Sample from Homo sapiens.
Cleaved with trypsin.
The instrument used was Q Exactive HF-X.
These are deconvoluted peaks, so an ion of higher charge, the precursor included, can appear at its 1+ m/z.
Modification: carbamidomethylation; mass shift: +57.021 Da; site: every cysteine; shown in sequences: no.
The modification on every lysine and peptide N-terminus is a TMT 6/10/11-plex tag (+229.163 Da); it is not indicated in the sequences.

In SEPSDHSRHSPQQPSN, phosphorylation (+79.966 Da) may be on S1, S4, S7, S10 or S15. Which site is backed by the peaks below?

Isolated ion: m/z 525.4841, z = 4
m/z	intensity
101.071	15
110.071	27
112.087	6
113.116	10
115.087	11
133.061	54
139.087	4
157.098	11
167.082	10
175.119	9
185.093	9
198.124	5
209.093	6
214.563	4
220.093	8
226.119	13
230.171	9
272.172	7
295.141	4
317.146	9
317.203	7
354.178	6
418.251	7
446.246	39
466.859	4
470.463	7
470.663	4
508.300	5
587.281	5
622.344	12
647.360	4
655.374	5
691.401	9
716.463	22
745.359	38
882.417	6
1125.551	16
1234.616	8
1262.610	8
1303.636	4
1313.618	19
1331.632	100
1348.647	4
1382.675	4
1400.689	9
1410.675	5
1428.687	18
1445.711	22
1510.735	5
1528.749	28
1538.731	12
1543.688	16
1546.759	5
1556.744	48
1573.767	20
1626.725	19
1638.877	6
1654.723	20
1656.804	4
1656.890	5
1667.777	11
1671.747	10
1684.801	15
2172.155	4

b8 at 1125.551 and b9 at 1262.610 can be matched with the modification on S10, but not with it on S7. Supporting ion data: y2 at 220.093, y3 at 317.146 and b12 at 1654.723. Fit: S10, not S15. What is seen for b5 at 745.359, b8 at 1125.551 and b9 at 1262.610 fits S10 and does not fit S4. The site of modification is S10; the peptide is SEPSDHSRHS[Phospho]PQQPSN.

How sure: 0.98
Assigned peaks: {"y1": 133.061, "y2": 220.093, "y3": 317.146, "b1": 317.203, "b2": 446.246, "b5": 745.359, "b6": 882.417, "b8": 1125.551, "b9": 1262.610, "b12": 1654.723, "b10-H3PO4": 1331.632, "b11-H3PO4": 1428.687, "b12-H3PO4": 1556.744, "b13-H3PO4": 1684.801, "a2": 418.251, "a9": 1234.616, "a12": 1626.725, "internal PS-CO": 157.098, "internal PS-H2O": 167.082, "internal PS": 185.093, "internal PQ-CO": 198.124, "internal PQ": 226.119, "internal PQQ": 354.178, "immonium Q": 101.071, "immonium H": 110.071, "immonium R-NH3": 112.087, "tag ion": 230.171}